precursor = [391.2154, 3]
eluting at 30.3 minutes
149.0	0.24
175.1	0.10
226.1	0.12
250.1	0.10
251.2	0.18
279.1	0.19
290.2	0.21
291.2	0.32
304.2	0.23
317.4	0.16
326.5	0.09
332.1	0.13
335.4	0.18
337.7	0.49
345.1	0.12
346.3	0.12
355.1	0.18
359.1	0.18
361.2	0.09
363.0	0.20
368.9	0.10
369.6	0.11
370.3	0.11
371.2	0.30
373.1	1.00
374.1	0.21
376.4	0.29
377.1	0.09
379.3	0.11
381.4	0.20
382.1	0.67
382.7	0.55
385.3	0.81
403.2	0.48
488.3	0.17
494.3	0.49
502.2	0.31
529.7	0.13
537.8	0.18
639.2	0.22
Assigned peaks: 175.1 y1 | 304.2 y2 | 403.2 y3 | 502.2 y4 | 371.2 b4
Sequence: DAALIGEVVER 0.99
Formula: C50H86N14O18
Matched intensity: 14%
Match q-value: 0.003
From protein: Carbamoyl dehydratase HypE (hypE, P24193)
Taxon: Escherichia coli
Neutral mass: 1170.624 Da
Order not shown by the fragments: D1-L4, I5-E7

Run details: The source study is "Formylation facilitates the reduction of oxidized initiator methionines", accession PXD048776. Species sampled: Escherichia coli. The study asks how formylation or acetylation of initiator methionines affects their oxidation and their enzymatic reduction by methionine sulfoxide reductases. These two runs appear to be in vitro assays of a formylated MobB N-terminal substrate reduced by MsrA or by MsrB. Sample details: method: C18 nanoLC, Orbitrap Fusion Lumos, positive mode, DDA CID. Peptides were produced with trypsin as the protease. The technique used to fragment the peptides was CID. Fragment tolerance: 0.5 m/z.